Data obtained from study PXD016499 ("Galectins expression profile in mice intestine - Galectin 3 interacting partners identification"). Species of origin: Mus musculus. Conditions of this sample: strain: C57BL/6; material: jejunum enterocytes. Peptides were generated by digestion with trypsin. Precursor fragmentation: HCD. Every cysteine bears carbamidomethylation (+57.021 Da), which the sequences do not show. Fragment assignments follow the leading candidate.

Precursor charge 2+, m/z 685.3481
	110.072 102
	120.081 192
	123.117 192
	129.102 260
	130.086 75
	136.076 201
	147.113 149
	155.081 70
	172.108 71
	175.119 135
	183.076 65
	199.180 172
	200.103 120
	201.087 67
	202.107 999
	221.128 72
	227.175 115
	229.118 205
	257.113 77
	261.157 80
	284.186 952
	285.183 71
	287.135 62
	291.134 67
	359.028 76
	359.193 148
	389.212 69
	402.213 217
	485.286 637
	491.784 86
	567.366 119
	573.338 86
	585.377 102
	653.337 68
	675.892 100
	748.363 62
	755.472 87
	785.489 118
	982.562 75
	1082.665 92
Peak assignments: 147.113: y1+; 261.157: y2+; 748.363: y7+; 227.175: b2+; 129.102: y1-H2O+; 130.086: y1-NH3+; 199.180: a2+; 120.081: immonium F
Candidate sequences:
1. LLTFM[Oxidation]GMAVENK: 90%
Chemical formula: C60H100N14O18S2; Calculated monoisotopic mass: 1368.6781 Da; Mass error: +2.6 ppm; Bonds covered: 4 of 11; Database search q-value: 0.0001; Source protein: Eukaryotic translation initiation factor 3 subunit M (Eif3m, Q99JX4); Protein positions: 279-290; Taxon: Mus musculus; Precursor neutral mass: 1368.682 Da; Stretches of unproven order: T3-M5, G6-E10
Looks chimeric with: QASPSIVIALAGNK, charge 2, m/z 684.89; its peaks: 200.103: b2+; 287.135: b3+; 389.212: y4+; 573.338: y6+; 785.489: y8+